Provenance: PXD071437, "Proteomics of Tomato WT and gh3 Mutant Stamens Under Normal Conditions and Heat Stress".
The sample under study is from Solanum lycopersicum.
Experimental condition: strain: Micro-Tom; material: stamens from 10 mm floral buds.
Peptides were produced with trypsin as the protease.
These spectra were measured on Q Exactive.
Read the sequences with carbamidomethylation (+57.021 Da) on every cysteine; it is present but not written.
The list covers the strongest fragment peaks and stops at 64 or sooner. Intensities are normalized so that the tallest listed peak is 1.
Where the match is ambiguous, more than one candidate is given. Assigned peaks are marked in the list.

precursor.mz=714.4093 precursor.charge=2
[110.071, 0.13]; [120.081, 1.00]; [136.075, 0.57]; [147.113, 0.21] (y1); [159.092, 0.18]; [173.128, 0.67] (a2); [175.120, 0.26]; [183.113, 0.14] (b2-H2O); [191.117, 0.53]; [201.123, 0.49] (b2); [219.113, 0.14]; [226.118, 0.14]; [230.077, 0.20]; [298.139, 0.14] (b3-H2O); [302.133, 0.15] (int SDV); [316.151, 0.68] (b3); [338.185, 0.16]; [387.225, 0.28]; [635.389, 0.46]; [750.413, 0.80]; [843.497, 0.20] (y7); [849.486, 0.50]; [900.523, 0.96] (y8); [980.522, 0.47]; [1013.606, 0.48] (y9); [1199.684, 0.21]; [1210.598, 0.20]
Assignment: LSDVIGELQNLVK
Conf.: 0.99
Mods: none
Monoisotopic mass: 1426.8031 Da
Precursor mass error: +0.6 ppm
Cleavages seen: 6 of 12
Protein: DUF1664 domain-containing protein (LOC101265351, A0A3Q7IDE1)
Order not fixed by the main ion series: L1-S2, E7-V12